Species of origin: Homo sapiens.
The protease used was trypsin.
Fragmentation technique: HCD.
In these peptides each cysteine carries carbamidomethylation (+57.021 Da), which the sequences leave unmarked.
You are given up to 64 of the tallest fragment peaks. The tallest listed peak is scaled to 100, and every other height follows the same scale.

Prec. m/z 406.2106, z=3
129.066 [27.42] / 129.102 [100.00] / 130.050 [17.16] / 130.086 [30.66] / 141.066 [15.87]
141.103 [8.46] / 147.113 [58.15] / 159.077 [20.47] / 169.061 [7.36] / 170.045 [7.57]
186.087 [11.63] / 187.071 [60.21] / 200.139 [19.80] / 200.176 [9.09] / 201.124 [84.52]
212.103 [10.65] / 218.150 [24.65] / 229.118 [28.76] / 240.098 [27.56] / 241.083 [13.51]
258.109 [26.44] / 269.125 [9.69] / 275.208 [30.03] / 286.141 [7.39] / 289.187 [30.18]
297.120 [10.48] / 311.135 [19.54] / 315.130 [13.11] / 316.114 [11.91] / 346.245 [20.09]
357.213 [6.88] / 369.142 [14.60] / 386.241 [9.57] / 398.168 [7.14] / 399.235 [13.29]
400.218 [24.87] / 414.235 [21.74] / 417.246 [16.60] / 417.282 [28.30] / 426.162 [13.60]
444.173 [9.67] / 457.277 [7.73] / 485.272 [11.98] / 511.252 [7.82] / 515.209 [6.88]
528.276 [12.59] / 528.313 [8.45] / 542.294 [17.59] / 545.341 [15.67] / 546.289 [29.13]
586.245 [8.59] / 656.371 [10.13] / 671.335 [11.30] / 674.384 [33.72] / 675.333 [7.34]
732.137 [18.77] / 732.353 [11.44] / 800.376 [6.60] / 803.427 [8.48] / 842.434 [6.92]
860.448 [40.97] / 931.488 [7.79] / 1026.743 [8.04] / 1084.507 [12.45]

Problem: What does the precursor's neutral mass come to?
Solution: With 1.00728 as the proton mass, (m/z − 1.00728) × 3 = 1215.610 Da.

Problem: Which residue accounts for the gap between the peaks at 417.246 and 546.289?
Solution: The interval measures 129.043 and matches glutamate (E), residue mass 129.043.

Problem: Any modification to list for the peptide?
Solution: Modifications to report: none.

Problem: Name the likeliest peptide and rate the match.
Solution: KVEGAGEEQAAK
Confidence in the match: 90%

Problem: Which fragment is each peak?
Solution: y1-H2O 129.102 | y1-NH3 130.086 | y1 147.113 | internal GAG 186.087 | y2-H2O 200.139 | a2 200.176 | y2-NH3 201.124 | y2 218.150 | internal EGA-H2O 240.098 | internal EGA 258.109 | internal VEG 286.141 | y3 289.187 | internal EGAG 315.130 | internal GEE 316.114 | b3 357.213 | a4 386.241 | y4-H2O 399.235 | y4-NH3 400.218 | b4 414.235 | y4 417.246 | internal GEEQ 444.173 | a5 457.277 | b5 485.272 | y5-H2O 528.276 | b6 542.294 | y5 546.289 | b7 671.335 | y6 675.333 | y7 732.353 | b8 800.376

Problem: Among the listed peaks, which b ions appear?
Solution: b3, b4, b5, b6, b7 and b8.

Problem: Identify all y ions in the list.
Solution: y1, y2, y3, y4, y5, y6 and y7.

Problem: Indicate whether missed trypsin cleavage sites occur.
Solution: Missed after K1; count 1.

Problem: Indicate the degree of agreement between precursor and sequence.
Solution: Theoretical m/z 406.2105; mass error +0.4 ppm.